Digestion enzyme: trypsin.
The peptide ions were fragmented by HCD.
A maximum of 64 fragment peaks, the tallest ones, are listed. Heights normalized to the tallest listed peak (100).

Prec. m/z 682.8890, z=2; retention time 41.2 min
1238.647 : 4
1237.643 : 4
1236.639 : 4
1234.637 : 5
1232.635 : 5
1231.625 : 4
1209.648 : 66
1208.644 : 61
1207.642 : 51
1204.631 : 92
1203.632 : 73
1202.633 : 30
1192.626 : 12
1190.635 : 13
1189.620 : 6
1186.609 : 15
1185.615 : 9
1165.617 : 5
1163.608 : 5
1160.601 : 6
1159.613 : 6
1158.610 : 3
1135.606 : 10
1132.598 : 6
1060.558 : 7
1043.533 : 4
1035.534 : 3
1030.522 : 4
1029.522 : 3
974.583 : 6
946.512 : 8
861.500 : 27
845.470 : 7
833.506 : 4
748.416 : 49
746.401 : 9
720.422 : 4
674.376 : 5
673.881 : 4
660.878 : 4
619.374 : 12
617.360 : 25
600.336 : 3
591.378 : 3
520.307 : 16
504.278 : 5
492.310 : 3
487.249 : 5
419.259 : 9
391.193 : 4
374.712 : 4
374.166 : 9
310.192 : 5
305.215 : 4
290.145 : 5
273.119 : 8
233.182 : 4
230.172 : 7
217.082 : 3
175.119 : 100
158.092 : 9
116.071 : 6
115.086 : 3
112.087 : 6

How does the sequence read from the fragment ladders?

The precursor's neutral mass is 1363.763 Da, given m/z 682.8890 and charge 2+.

Here is the y series, read from the C-terminus and starting from water plus a proton (19.018):
y1 175.119: +156.101 = R
y2 290.145: +115.026 = D
y3 391.193: +101.048 = T
y4 504.278: +113.085 = L/I
y5 617.360: +113.082 = L/I
y6 746.401: +129.041 = E
y7 845.470: +99.069 = V
y8 946.512: +101.042 = T
Last y ion to MH+: 418.26 = N with the terminal +304.21

With a proton (1.007) as the starting point, the b ladder from the N-terminus reads:
b1 419.259: +418.252 = N with the terminal +304.21
b2 520.307: +101.048 = T
b3 619.374: +99.067 = V
b4 748.416: +129.042 = E
b5 861.500: +113.084 = L/I
b6 974.583: +113.083 = L/I
Interval from the last b ion to the full peptide (MH+ less H2O): 372.18 = a gap consistent with W + W

The matching sequence is (tmtpro)-NTVELLTDR, which has a calculated mass of 1363.763 Da. These steps cannot tell L from I.

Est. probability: 99%
Peaks accounted for:
112.087 immonium R-NH3
158.092 y1-NH3
175.119 y1
273.119 y2-NH3
290.145 y2
305.215 whole tag
374.166 y3-NH3
391.193 y3
419.259 b1
487.249 y4-NH3
492.310 a2
504.278 y4
520.307 b2
591.378 a3
600.336 y5-NH3
617.360 y5
619.374 b3
673.881 p-H2O²⁺
674.376 p-NH3²⁺
720.422 a4
746.401 y6
748.416 b4
833.506 a5
845.470 y7
861.500 b5
946.512 y8
974.583 b6